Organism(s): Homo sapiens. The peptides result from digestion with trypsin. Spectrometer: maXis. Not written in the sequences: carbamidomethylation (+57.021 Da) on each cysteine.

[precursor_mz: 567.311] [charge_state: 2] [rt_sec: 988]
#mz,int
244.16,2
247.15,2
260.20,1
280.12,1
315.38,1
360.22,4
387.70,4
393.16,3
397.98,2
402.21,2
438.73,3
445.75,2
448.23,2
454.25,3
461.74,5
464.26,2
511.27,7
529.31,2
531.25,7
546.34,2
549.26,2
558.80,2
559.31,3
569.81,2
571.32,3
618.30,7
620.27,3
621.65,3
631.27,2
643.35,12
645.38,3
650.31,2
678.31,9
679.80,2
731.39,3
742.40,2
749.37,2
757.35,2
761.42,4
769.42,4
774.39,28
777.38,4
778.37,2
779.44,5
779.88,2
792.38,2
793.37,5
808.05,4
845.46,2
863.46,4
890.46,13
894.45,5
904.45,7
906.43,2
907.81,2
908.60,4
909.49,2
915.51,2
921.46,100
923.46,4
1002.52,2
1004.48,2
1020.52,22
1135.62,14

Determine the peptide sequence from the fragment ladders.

Precursor record: m/z 567.311 | charge 2+ | neutral mass 1132.607 Da.

In the y series, reading runs from the C-terminus and begins at water plus a proton (19.018):
y2 244.16: +225.14 = a gap, perhaps K + P
y4 529.31: +285.15 = a gap, perhaps E + R, or V + W
y5 643.35: +114.04 = N
y6 774.39: +131.04 = M
y7 921.46: +147.07 = F
y8 1020.52: +99.06 = V
Step from the final y ion to the whole peptide (MH+): 113.09 = L/I

Here is the b series, read from the N-terminus and starting from a proton (1.007):
b? 360.22: +359.21 = a gap, not read here
b? 761.42: +401.20 = a gap, not read here
b? 890.46: +129.04 = E
Between the last b ion and the whole peptide (MH+ - H2O): 225.14 = a gap, perhaps K + P

Across the two ladders, b 761.42 to the complement of y 529.31: 156.11 = R

Combined: LVFMNRE{225.14}. These steps give only the mass of each gap. L = Leu or Ile.

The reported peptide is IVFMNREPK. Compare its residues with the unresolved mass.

PK accounts for the 225.14 gap (calc. 225.148).
Calculated mass 1132.606 Da; observed 1132.607 Da.

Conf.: 99%
Matched peaks:
244.16 → y2
360.22 → b3
387.70 → y6^2
393.16 → FMN internal
529.31 → y4
549.26 → FMNR internal
558.80 → parent-NH3^2
643.35 → y5
757.35 → y6-NH3
761.42 → b6
774.39 → y6
890.46 → b7
921.46 → y7
1002.52 → y8-H2O
1020.52 → y8